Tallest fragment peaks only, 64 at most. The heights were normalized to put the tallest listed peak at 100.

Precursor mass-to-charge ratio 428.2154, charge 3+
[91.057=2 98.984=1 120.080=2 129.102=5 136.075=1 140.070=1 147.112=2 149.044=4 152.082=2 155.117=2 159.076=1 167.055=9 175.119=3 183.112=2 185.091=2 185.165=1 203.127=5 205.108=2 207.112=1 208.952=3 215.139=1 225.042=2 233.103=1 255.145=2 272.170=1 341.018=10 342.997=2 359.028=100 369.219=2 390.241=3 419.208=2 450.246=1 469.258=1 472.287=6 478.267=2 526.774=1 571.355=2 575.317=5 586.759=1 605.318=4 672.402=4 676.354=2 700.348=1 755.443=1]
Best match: ETDSFKPPSFK (confidence 90%)
Share of listed intensity explained: 9%
Backbone bonds with an ion: 5 of 10
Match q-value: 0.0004
Observed mass: 1281.624 Da
Order not fixed by the main ion series: E1-T2, S4-K6, P8-F10
Fragment annotation:
- y5, 575.317
- y1-H2O, 129.102
- Imm-F, 120.080
- y4, 478.267
- y1, 147.112
- y9++, 526.774
- y8++, 469.258

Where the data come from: Conditions of this sample: organism: Saccharomyces cerevisiae. The peptides result from digestion with trypsin. Fragmentation method: HCD.